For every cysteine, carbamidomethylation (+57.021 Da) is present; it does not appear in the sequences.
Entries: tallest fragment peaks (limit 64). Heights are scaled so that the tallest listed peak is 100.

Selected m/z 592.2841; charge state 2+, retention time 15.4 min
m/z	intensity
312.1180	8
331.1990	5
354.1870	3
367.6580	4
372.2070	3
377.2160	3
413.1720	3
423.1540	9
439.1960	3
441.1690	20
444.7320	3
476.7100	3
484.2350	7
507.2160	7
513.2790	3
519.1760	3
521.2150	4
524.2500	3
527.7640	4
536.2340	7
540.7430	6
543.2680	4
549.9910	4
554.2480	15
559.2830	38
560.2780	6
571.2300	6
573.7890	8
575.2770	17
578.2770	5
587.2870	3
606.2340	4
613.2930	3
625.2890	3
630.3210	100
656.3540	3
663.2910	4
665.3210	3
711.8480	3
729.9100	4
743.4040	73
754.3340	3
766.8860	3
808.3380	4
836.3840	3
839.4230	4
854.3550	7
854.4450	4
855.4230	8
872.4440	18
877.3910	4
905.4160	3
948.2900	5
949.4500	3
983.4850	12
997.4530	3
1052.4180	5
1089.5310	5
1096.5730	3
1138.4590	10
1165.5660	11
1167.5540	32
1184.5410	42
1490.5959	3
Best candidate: (pyro)-QAEELANNPSK
Estimated probability: 0.99
Molecular formula: C49H78N14O20; Theoretical neutral mass: 1182.5517 Da; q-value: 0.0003; Residues whose order the peaks leave open: Q1-E3, P9-K11
Fragment ions: 312.1180: b3, 331.1990: y3, 372.2070: y7^2, 423.1540: b4-H2O, 441.1690: b4, 527.7640: y10-H2O^2, 536.2340: b5-H2O, 554.2480: b5, 559.2830: y5, 613.2930: y6-NH3, 625.2890: b6, 630.3210: y6, 743.4040: y7, 854.4450: y8-H2O, 855.4230: y8-NH3, 872.4440: y8, 983.4850: y9-H2O

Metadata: Taxonomy: Phytophthora nicotianae. The sample: material: zoospore cell body membrane fraction; time: zoospore stage; medium: V8 liquid medium, then 2% water agar for 7 days, zoospores released in water; extract: membrane-enriched (Mem-PER), SDS-PAGE gel band in-gel tryptic digest. The protein sample was treated with trypsin for digestion. The measurements were made on timsTOF Pro.